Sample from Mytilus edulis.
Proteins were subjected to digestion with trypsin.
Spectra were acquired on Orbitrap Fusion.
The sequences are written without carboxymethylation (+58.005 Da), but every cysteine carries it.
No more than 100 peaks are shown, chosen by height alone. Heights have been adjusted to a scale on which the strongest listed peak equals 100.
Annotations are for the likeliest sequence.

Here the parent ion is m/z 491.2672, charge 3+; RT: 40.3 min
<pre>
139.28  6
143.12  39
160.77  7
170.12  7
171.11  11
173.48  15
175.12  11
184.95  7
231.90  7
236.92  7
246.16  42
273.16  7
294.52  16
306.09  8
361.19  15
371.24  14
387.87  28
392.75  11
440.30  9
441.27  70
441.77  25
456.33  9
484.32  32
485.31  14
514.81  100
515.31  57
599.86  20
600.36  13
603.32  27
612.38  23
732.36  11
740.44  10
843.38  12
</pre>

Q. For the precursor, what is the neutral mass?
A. With 1.00728 as the proton mass, (m/z − 1.00728) × 3 = 1470.780 Da.

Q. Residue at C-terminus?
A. That is arginine (R).

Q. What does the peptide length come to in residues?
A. It has 12 residues.

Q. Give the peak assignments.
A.
246.16,y2
484.32,b4
603.32,y5
612.38,b5
361.19,y3
371.24,b3
843.38,y7-NH3
175.12,y1
732.36,y6
740.44,b6
456.33,a4

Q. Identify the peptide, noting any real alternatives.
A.
  RITIQQELEDAR [secure]

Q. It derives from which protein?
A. Paramyosin (MEDL_24660, A0A8S3RM96), residues 605 to 616.

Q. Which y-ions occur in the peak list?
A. y1, y2, y3, y5 and y6.

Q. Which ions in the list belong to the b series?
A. b3, b4, b5 and b6.

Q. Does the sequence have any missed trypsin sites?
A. 1 left uncut: after R1.